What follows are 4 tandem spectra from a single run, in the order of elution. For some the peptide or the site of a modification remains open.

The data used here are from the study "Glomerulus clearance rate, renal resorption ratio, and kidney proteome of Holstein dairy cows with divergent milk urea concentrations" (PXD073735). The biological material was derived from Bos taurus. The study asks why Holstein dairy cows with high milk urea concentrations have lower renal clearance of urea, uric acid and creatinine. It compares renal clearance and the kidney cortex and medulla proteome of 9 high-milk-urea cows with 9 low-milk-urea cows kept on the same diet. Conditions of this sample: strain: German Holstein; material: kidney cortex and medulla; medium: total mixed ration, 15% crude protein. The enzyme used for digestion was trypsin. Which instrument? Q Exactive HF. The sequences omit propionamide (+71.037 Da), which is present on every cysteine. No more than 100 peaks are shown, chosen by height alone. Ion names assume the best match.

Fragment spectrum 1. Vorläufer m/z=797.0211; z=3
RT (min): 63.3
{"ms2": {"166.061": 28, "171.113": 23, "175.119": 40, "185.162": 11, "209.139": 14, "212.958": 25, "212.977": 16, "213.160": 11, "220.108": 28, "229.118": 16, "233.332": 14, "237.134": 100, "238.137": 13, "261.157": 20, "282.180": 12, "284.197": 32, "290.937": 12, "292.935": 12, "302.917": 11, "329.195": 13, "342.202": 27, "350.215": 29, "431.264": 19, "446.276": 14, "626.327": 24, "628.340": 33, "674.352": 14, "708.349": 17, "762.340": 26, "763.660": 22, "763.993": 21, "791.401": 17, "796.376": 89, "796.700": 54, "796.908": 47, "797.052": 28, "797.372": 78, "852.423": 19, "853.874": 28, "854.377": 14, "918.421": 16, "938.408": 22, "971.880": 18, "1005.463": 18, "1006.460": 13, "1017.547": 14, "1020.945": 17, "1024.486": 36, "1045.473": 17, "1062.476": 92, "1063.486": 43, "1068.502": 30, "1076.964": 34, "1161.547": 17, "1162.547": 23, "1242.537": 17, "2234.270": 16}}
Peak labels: 446.276 is y3; 852.423 is y7; 1068.502 is y9; 1242.537 is y10; 763.660 is y18+++; 237.134 is b2; 350.215 is b3; 971.880 is b16++; 209.139 is a2; 238.137 is b2 isotope; 763.993 is y18+++ isotope
Putative peptide: VHIM[+15.9949]WPNDHCSEYGADWLK at M+1
Certainty: low, 55%
Next best: VHIM[+15.9949]WPN[+0.9840]DHCSEYGADWLK, very low, 25%; VHIMW[+15.9949]PNDHCSEYGADWLK at M+1, very low, 5%
Protein's organism: Bos taurus

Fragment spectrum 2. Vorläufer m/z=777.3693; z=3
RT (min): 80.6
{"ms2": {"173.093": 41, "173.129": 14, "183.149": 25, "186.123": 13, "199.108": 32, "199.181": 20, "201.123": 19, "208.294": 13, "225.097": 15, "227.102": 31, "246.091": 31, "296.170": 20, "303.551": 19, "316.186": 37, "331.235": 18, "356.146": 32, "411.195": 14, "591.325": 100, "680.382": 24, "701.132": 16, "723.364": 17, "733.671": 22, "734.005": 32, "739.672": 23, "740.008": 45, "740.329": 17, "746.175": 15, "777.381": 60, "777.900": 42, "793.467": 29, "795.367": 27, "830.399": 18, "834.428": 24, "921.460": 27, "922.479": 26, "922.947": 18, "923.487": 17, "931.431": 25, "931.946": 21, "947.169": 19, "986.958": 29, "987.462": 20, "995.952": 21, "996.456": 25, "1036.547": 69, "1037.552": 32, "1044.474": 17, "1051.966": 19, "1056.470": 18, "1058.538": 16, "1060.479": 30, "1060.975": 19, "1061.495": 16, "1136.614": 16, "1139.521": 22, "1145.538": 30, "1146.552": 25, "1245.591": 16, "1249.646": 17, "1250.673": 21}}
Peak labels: 591.325 is y5; 296.170 is y5++; 834.428 is y7; 921.460 is y8; 1145.538 is y10; 830.399 is y14++; 931.431 is y15++; 995.952 is y16++; 1060.479 is y17++; 739.672 is y18+++; 986.958 is y16-H2O++; 1051.966 is y17-NH3++; 740.329 is b6-H2O; 183.149 is a2; 356.146 is int PEE; 740.008 is y18+++ isotope; 987.462 is y16-H2O++ isotope; 996.456 is y16++ isotope; 1060.975 is y17++ isotope; 1146.552 is y10 isotope
Putative peptide: LPEEW[+15.9949]SQWLSHSGWPGYVR
Certainty: very low, 35%
Next best: -

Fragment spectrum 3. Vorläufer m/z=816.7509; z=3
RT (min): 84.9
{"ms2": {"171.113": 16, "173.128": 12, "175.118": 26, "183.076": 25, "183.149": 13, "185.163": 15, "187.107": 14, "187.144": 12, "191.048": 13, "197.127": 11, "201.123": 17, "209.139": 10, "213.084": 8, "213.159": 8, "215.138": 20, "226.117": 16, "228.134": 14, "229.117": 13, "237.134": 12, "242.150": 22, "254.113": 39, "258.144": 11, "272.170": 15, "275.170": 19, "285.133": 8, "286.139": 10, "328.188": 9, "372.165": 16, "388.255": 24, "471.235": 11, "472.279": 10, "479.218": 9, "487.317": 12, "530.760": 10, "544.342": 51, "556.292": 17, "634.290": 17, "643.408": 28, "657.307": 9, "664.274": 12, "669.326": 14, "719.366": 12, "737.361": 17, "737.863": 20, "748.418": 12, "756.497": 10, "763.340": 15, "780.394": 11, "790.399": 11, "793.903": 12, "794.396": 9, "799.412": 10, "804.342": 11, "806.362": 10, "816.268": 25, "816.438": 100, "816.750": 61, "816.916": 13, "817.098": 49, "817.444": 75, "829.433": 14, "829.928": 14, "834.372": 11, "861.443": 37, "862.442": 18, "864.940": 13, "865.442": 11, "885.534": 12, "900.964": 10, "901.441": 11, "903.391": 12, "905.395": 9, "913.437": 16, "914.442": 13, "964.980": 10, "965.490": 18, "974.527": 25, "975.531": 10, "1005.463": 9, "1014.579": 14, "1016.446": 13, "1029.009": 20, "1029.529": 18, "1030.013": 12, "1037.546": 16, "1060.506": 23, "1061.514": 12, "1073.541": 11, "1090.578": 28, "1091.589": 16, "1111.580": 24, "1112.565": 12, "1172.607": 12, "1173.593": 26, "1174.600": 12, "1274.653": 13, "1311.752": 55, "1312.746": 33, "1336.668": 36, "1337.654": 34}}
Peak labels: 719.366 is y6; 790.399 is y7; 861.443 is y8; 974.527 is y9; 1111.580 is y10; 556.292 is y10++; 1274.653 is y11; 799.412 is b7; 913.437 is b8; 1060.506 is b9; 530.760 is b9++; 1173.593 is b10; 1336.668 is b11; 737.361 is b12++; 793.903 is b13++; 829.433 is b14++; 864.940 is b15++; 964.980 is b17++; 1029.009 is b18++; 737.863 is b12++ isotope; 829.928 is b14++ isotope; 862.442 is y8 isotope; 865.442 is b15++ isotope; 914.442 is b8 isotope; 965.490 is b17++ isotope; 975.531 is y9 isotope; 1061.514 is b9 isotope; 1174.600 is b10 isotope
Putative peptide: RFPPATENFLYHLAAAEQMLK at M+1
Certainty: high, 90%
Next best: -
Modifications: none
Matched intensity: 26%
Protein's organism: Bos taurus
Order taken from the database: R1-E7, A16-E17, M19-K21

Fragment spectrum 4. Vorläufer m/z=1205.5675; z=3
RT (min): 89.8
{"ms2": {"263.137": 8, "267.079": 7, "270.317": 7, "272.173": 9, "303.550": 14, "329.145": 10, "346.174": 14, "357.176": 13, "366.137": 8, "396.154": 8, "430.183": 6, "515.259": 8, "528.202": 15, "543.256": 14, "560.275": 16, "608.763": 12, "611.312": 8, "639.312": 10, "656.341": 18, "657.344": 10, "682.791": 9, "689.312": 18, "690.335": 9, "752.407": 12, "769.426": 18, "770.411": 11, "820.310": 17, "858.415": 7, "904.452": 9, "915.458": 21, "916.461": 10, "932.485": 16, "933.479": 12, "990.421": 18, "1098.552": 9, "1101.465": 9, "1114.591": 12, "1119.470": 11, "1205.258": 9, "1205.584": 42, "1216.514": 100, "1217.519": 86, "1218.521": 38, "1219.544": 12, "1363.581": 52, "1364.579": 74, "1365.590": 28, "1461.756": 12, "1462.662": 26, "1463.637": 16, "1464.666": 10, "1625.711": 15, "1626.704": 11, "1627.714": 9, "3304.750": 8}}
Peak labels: 560.275 is y4; 689.312 is y5; 990.421 is y7; 1119.470 is y8; 1216.514 is y9; 608.763 is y9++; 1363.581 is y10; 1462.662 is y11; 1625.711 is y12; 357.176 is b3; 543.256 is b4; 656.341 is b5; 769.426 is b6; 932.485 is b7; 1101.465 is y8-H2O; 639.312 is b5-NH3; 752.407 is b6-NH3; 915.458 is b7-NH3; 1114.591 is b9-H2O; 515.259 is a4; 263.137 is int YV; 329.145 is int VND; 820.310 is int PEWDEY; 657.344 is b5 isotope; 916.461 is b7-NH3 isotope; 1217.519 is y9 isotope; 1218.521 is y9 2nd isotope; 1364.579 is y10 isotope; 1365.590 is y10 2nd isotope; 1626.704 is y12 isotope; 1627.714 is y12 2nd isotope
Putative peptide: LENWLLYTVNDVIYSYYVFPEWDEYYSK at M+3
Certainty: low, 45%
Next best: LENWLLYTVN[+0.9840]DVIYSYYVFPEWDEYYSK at M+2, low, 40%
Deamidation and a 13C precursor both add about 1 Da.
Protein's organism: Bos taurus